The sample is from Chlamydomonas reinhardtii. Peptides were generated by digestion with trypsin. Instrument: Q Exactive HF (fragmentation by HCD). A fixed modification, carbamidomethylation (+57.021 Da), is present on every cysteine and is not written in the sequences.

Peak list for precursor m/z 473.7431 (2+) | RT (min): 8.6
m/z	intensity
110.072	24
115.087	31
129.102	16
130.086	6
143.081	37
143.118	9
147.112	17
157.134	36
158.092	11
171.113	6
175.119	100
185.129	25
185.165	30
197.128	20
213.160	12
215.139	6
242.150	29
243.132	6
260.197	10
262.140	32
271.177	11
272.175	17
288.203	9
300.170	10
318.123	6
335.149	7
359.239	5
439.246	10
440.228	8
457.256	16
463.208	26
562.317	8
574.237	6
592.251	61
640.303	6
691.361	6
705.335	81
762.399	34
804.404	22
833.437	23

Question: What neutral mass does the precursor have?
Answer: 945.472 Da = 2 × (m/z − 1.00728).

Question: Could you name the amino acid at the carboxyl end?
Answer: R, that is, arginine.

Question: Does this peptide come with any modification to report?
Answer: No.

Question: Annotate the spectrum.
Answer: 175.119 y1 +R, 335.149 y2 +C, 463.208 y3 +Q, 592.251 y4 +E, 705.335 y5 +L, 804.404 y6 +V, 143.081 b2 +AA, 242.150 b3 +V, 158.092 y1-NH3, 318.123 y2-NH3, 574.237 y4-H2O, 115.087 a2, 143.118 int(AV-CO), 171.113 int(AV), 185.165 int(VL-CO), 213.160 int(VL), 215.139 int(LE-CO), 243.132 int(LE)

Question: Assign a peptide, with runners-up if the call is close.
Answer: AAVLEQCR
Probability: 99%

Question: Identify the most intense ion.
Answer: The ion y1 gives the peak at m/z 175.119; it corresponds to the last residue (R), charge 1+.

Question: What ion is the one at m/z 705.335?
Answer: The signal at m/z 705.335 corresponds to y5, namely the last 5 residues (LEQCR), charge 1+.

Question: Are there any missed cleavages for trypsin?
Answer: Zero missed sites.

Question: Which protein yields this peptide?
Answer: AAA+ ATPase domain-containing protein (CHLRE_02g107050v5, A0A2K3E2P7), residues 2562 to 2569.